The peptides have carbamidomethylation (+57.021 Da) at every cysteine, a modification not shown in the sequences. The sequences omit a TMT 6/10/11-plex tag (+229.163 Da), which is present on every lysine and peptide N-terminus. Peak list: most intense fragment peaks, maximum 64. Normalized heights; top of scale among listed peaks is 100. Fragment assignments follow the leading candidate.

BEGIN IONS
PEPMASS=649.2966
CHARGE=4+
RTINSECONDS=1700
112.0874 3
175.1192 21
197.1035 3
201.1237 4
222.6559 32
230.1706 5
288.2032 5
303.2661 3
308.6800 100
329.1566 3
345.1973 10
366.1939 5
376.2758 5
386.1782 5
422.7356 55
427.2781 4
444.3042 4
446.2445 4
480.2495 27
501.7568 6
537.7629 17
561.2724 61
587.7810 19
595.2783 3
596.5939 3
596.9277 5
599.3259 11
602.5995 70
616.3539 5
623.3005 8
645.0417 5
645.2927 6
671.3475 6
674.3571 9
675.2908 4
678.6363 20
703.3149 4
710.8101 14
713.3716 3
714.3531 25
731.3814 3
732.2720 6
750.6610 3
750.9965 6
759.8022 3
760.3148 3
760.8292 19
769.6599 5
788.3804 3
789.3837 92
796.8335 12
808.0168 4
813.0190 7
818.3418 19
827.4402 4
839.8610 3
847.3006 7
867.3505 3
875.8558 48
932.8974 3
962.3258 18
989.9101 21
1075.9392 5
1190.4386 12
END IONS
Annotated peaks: 308.6800 is y5++, 789.3837 is b5, 602.5995 is y16+++, 561.2724 is b3, 422.7356 is y7++, 875.8558 is b14++, 222.6559 is y3++, 480.2495 is y8++, 714.3531 is y6-NH3, 989.9101 is b16++, 175.1192 is y1, 678.6363 is y18+++, 818.3418 is b13++, 587.7810 is b9++, 760.8292 is b12++, 537.7629 is y9++, 710.8101 is y12++, 796.8335 is y14++, 599.3259 is y5-NH3, 345.1973 is b1, 674.3571 is b4, 623.3005 is b10++, 645.2927 is prec-NH3++++ isotope, 501.7568 is b7++, 750.9965 is y20+++ isotope, 645.0417 is prec-NH3++++, 1075.9392 is b18++, 386.1782 is int. DGRG, 230.1706 is intact tag, 769.6599 is b19+++, 366.1939 is y6++, 616.3539 is y5, 288.2032 is y2, 446.2445 is b2, 444.3042 is y3, 427.2781 is y3-NH3, 703.3149 is b11++, 827.4402 is y7-NH3, 675.2908 is y11++, 112.0874 is imm. R-NH3, 867.3505 is b14-NH3++, 750.6610 is y20+++, 595.2783 is y10++, 713.3716 is y6-H2O, 731.3814 is y6, 329.1566 is int. DGR
Best hit: DTDLDGRGDACDDDIDGDRIR
Chance of being right: 0.99
PTMs: only the fixed ones
Calculated mass: 2593.1513 Da
Error: +2.3 ppm
Explained intensity: 89%
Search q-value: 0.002
Precursor neutral mass: 2593.157 Da
Residues whose order the peaks leave open: G6-R7, G8-D9, G17-D18

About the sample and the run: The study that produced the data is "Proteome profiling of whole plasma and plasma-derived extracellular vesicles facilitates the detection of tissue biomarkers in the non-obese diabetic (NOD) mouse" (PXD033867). The sample was sourced from Mus musculus. Plasma from pre-diabetic NOD mice (a type 1 diabetes model) was profiled as whole depleted plasma and as plasma-derived extracellular vesicle fractions. The aim was to test whether parallel analysis increases proteome depth and helps find tissue-enriched proteins. Conditions of this sample: strain: NOD; fraction: HiRIEF fraction 02. Enzyme: trypsin. The instrument in this experiment was Q Exactive HF; ions were fragmented by HCD.